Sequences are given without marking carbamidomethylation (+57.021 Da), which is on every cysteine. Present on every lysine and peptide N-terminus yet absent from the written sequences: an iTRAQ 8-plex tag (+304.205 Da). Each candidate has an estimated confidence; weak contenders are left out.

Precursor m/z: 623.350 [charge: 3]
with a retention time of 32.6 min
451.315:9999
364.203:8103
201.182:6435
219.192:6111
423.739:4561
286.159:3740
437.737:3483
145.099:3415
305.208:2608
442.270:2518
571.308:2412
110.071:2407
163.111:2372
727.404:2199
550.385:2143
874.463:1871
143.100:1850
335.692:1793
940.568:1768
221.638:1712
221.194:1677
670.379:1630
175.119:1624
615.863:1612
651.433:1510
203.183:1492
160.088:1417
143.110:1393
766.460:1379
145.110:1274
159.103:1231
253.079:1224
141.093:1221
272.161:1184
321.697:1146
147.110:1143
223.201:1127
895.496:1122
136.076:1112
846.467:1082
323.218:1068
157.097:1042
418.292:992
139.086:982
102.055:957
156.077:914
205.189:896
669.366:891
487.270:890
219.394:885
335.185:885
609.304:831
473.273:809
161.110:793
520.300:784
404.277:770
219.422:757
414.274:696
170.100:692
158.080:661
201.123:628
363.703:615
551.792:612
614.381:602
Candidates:
#1 HEVGFVEN[+0.9840]TVK (prob. 99%)
Modified residues: deamidation on N8; Formula: C70[13C]14H134N20[15N]2O25; Cleavages seen: 10 of 10; Protein match: Endoplasmic reticulum-Golgi intermediate compartment protein 1 (C7M84_014981, A0A423SS11); Measured neutral mass: 1867.028 Da; Order not shown by the fragments: none
Assigned peaks: 451.315 y1, 550.385 y2, 651.433 y3, 766.460 y4, 895.496 y5, 442.270 b1, 221.638 b1++, 571.308 b2, 286.159 b2++, 670.379 b3, 335.692 b3++, 727.404 b4, 364.203 b4++, 874.463 b5, 437.737 b5++, 487.270 b6++, 551.792 b7++, 609.304 b8++, 414.274 a1, 846.467 a5, 157.097 internal-VG, 201.123 internal-TV, 102.055 E immonium, 110.071 H immonium, 305.208 cleaved tag

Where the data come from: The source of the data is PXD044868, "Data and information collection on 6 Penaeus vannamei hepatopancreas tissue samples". Sample: Penaeus vannamei. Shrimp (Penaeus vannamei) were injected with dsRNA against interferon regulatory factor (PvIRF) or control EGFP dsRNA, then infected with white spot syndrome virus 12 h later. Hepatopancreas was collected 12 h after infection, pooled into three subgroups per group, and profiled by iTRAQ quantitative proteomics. Recorded for this sample: material: hepatopancreas; treatment: white spot syndrome virus infection; time: 12 h post infection. Protein cleavage by trypsin. Measurements were performed with Q Exactive HF as the instrument.